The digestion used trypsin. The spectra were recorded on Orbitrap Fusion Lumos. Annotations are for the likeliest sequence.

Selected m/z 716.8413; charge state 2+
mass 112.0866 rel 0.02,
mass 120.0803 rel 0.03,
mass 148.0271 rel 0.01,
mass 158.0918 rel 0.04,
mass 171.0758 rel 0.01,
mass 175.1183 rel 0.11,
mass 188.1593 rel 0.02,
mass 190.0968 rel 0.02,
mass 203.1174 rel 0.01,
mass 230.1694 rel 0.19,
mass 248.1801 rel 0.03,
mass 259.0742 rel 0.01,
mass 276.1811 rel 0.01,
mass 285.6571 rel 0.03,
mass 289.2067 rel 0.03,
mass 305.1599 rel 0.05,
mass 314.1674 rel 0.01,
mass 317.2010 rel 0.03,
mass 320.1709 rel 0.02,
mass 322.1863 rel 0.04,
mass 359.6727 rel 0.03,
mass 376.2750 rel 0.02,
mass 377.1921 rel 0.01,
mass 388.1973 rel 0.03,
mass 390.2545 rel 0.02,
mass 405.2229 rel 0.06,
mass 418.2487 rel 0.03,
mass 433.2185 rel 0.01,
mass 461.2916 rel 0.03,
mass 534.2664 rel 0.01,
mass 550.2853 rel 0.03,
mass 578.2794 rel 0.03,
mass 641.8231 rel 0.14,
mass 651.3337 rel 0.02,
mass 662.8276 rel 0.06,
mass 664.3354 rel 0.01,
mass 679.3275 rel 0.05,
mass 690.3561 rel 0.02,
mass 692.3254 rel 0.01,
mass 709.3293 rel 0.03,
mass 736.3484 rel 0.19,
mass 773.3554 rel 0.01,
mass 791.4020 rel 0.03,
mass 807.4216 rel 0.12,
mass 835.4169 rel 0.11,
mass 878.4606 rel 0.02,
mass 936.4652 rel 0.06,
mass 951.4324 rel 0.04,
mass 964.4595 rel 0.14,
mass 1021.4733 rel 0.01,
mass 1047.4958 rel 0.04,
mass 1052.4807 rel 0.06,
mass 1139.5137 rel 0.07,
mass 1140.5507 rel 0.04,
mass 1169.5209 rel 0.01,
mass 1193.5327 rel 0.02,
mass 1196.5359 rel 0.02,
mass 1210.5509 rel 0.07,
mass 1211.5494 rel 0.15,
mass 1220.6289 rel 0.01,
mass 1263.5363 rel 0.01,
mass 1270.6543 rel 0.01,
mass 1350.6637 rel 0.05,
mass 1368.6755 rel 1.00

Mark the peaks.
175.1183 y1 +R
322.1863 y2 +F
317.2010 b1 +(tmt)-S
418.2487 b2 +T
578.2794 b3 +C(cam)
679.3275 b4 +T
736.3484 b5 +G
835.4169 b6 +V
964.4595 b7 +E
158.0918 y1-NH3
305.1599 y2-NH3
405.2229 y3-CH4SO
534.2664 y4-CH4SO
690.3561 y6-CH4SO
791.4020 y7-CH4SO
951.4324 y8-CH4SO
1052.4807 y9-CH4SO
1047.4958 b8-CH4SO
289.2067 a1
390.2545 a2
550.2853 a3
651.3337 a4
807.4216 a6
936.4652 a7
112.0866 imm R-NH3
120.0803 imm F
230.1694 intact tag

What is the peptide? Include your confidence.
(tmt)-STC(cam)TGVEM(ox)FR
Est. probability: 99%
Close rivals: none

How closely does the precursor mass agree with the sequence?
Theory gives m/z 716.8417; the error is then -0.6 ppm.

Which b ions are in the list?
b1, b2, b3, b4, b5, b6 and b7.

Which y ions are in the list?
y1 and y2.

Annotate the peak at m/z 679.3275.
What appears at m/z 679.3275 is b4, namely the first 4 residues (STCT), charge 1+.